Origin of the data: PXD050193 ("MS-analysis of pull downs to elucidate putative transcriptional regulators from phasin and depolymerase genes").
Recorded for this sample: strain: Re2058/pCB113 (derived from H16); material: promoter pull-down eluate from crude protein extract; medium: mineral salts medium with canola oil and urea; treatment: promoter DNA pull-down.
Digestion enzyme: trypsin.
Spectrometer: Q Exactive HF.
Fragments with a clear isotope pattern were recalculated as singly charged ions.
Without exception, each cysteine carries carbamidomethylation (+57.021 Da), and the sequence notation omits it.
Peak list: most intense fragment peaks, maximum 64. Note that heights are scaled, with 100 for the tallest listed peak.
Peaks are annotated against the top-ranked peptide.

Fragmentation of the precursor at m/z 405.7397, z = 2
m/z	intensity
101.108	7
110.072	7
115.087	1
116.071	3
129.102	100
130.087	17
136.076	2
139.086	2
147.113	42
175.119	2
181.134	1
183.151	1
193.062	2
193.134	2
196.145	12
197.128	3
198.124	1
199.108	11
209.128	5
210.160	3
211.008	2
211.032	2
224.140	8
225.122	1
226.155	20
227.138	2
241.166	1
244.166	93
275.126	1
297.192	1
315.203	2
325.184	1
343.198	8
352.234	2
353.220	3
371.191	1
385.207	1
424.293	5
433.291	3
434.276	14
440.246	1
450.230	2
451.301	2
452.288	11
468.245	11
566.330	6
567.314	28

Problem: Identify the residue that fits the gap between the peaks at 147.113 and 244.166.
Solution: The spacing comes out at 97.053. That corresponds to proline (P), residue mass 97.053.

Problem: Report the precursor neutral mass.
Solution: 809.465 Da, found by subtracting 1.00728 from the m/z and multiplying the difference by 2.

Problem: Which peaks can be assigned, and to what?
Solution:
* 147.113 = y1 +K
* 244.166 = y2 +P
* 225.122 = b2 +[-17.0265]-QL
* 353.220 = b3 +K
* 452.288 = b4 +V
* 567.314 = b5 +D
* 129.102 = y1-H2O
* 130.087 = y1-NH3
* 226.155 = y2-H2O
* 227.138 = y2-NH3
* 440.246 = y4-H2O
* 434.276 = b4-H2O
* 197.128 = a2
* 424.293 = a4
* 343.198 = int. KVD
* 101.108 = immonium K

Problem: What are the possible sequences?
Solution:
#1 [-17.0265]-QLKVDPK: 99%